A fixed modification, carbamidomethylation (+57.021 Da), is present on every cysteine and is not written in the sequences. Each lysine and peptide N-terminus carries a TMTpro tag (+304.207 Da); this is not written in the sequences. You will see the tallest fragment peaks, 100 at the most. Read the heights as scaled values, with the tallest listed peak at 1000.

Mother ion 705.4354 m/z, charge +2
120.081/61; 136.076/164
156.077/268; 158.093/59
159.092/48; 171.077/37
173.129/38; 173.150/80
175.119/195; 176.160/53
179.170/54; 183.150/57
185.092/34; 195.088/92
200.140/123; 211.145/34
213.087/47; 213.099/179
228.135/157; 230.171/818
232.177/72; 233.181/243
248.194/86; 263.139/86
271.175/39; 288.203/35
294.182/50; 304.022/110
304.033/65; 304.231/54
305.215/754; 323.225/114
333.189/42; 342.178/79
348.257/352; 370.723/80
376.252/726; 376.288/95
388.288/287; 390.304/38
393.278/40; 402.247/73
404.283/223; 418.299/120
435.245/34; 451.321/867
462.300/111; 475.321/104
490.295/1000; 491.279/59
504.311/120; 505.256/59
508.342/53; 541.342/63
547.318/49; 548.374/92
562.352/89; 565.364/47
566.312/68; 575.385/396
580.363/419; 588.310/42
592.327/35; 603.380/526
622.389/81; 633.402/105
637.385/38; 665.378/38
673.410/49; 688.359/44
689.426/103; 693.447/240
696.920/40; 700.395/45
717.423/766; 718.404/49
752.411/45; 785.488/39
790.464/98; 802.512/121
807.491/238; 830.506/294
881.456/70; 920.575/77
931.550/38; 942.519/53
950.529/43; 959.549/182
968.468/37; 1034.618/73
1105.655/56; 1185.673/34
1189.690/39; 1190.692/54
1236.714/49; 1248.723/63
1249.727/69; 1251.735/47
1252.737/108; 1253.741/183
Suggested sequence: ANINIEK - almost certain, 99%
Theoretical neutral mass: 1408.8535 Da
Precursor mass error: +1.9 ppm
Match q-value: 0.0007
Neutral mass: 1408.856 Da
Peak labels:
451.321: y(1)
580.363: y(2)
693.447: y(3)
807.491: y(4)
920.575: y(5)
1034.618: y(6)
376.252: b(1)
490.295: b(2)
603.380: b(3)
717.423: b(4)
830.506: b(5)
959.549: b(6)
562.352: y(2)-H2O
790.464: y(4)-NH3
700.395: b(4)-NH3
942.519: b(6)-NH3
348.257: a(1)
462.300: a(2)
575.385: a(3)
689.426: a(4)
802.512: a(5)
931.550: a(6)
696.920: parent-NH3 2+
200.140: int NI-CO
228.135: int NI
342.178: int NIN
305.215: cleaved tag

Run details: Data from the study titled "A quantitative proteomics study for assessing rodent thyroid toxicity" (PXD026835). Sample source (organism): Rattus norvegicus. Conditions of this sample: strain: Wistar (RjHan:WI), male; material: liver; fraction: 1. Proteins were subjected to digestion with trypsin. Fragment spectra were generated by HCD and measured on Q Exactive HF.